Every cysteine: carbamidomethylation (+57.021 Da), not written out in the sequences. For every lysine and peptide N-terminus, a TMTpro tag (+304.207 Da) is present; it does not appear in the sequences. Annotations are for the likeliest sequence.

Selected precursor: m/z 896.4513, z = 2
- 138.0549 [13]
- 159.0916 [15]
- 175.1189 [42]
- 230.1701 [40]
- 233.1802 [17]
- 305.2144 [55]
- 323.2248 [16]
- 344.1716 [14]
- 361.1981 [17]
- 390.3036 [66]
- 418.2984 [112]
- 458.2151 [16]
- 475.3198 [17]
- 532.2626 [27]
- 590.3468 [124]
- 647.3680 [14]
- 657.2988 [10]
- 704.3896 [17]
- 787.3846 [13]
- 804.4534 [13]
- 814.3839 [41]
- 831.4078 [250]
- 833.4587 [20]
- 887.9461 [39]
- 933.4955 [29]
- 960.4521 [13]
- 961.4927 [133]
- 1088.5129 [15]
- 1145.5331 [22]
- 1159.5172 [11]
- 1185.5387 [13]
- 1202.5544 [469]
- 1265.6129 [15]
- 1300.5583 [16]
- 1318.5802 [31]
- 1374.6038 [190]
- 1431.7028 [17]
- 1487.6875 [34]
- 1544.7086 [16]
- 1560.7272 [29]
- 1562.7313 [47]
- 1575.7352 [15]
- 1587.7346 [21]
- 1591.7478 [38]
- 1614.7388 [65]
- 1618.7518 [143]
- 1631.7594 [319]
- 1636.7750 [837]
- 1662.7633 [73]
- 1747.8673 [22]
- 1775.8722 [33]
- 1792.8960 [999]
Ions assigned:
175.1189 → y1 +R
361.1981 → y2 +W
532.2626 → y4 +GN
831.4078 → y7 +PTT
960.4521 → y8 +E
1088.5129 → y9 +Q
1145.5331 → y10 +G
1202.5544 → y11 +G
1374.6038 → y13 +GD
418.2984 → b1 +I
475.3198 → b2 +G
590.3468 → b3 +D
647.3680 → b4 +G
704.3896 → b5 +G
961.4927 → b7 +QE
1431.7028 → b12
344.1716 → y2-17
458.2151 → y3-17
814.3839 → y7-17
1185.5387 → y11-17
1300.5583 → y12-17
390.3036 → a1
933.4955 → a7
657.2988 → PTTGNW internal
159.0916 → W immonium
305.2144 → intact tag
Top hit: IGDGGQEPTTGNWR (prob. 0.99)
Chemical formula: C70[13C]7H119N21[15N]2O26
Error: +0.5 ppm
Backbone bonds with an ion: 10 of 13
Protein match: Dynamin-1-like protein (Dnm1l, O35303)
Position in protein: 596-609
Precursor neutral mass: 1790.888 Da
Residues the ladder does not order: P8-T10, G11-N12

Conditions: This sample is of Rattus norvegicus origin. Sample conditions: material: hippocampus; time: young adult (8 weeks old at start); tmt mix: ethanol gavage and water gavage rats; fraction: 17. The proteins were cleaved with trypsin. For these measurements the instrument was Q Exactive HF.